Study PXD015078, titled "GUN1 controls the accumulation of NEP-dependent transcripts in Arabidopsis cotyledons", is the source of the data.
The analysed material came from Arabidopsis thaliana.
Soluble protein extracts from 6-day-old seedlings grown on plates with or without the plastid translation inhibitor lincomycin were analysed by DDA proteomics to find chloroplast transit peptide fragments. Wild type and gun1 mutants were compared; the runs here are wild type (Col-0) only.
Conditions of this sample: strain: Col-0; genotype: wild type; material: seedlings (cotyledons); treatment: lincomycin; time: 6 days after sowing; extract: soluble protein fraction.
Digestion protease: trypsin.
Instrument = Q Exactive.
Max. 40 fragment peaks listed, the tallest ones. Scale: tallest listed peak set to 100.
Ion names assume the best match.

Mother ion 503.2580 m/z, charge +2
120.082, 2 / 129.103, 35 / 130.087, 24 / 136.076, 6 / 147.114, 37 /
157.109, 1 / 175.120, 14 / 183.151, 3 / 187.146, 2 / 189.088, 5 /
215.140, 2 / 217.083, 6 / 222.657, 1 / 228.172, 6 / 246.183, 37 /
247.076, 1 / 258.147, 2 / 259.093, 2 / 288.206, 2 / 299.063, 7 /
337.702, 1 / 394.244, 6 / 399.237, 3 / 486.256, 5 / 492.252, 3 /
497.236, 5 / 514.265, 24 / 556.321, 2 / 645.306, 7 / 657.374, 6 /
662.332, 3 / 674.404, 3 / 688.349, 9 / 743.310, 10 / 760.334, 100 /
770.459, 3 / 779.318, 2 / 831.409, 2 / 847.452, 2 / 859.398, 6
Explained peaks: 147.114 y1 | 246.183 y2 | 492.252 y4 | 399.237 b3 | 514.265 b4 | 645.306 b5 | 760.334 b6 | 859.398 b7 | 129.103 y1-H2O | 130.087 y1-NH3 | 228.172 y2-H2O | 497.236 b4-NH3 | 743.310 b6-NH3 | 831.409 a7 | 247.076 int. DM
Putative IDs:
- RLEDMDVK | 0.99
Modifications: none
Chemical formula: C41H72N12O15S
Precursor mass error: +5.3 ppm
Matched intensity: 75%
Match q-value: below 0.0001
Measured neutral mass: 1004.501 Da
Residues the ladder does not order: R1-E3